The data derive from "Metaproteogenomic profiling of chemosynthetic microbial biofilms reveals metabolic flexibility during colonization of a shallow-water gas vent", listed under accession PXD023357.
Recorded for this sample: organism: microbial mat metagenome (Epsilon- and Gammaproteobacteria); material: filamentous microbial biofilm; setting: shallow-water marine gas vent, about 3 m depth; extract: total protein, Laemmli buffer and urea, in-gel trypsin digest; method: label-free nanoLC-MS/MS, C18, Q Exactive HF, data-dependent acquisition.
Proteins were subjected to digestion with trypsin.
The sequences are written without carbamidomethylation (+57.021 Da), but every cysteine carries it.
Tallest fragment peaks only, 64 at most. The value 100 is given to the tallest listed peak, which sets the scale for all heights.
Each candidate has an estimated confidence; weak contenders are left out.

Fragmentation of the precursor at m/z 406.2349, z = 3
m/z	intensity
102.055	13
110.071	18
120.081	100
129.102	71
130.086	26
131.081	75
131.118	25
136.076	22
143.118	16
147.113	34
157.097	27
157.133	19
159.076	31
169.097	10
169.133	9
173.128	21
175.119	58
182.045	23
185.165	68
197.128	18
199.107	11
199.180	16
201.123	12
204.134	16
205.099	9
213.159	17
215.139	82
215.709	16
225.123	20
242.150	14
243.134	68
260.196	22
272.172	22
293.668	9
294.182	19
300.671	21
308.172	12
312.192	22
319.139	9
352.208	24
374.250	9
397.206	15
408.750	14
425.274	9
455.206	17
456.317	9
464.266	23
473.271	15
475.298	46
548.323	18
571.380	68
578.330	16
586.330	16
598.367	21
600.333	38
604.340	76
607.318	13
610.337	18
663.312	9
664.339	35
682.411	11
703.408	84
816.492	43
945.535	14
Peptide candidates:
- SALEIVETAKR (near certain, 99%)
Precursor mass error: +0.5 ppm; Intensity explained: 31%; Bond coverage: 8 of 10; Order not shown by the fragments: S1-A2, A9-K10
Ions assigned: 703.408 [y6], 604.340 [y5], 131.081 [a2], 175.119 [y1], 475.298 [y4], 816.492 [y7], 159.076 [b2], 352.208 [y6²⁺], 464.266 [y8-H2O²⁺], 586.330 [y5-H2O], 473.271 [y8²⁺], 408.750 [y7²⁺], 945.535 [y8], 102.055 [imm E], 374.250 [y3], 293.668 [y5-H2O²⁺]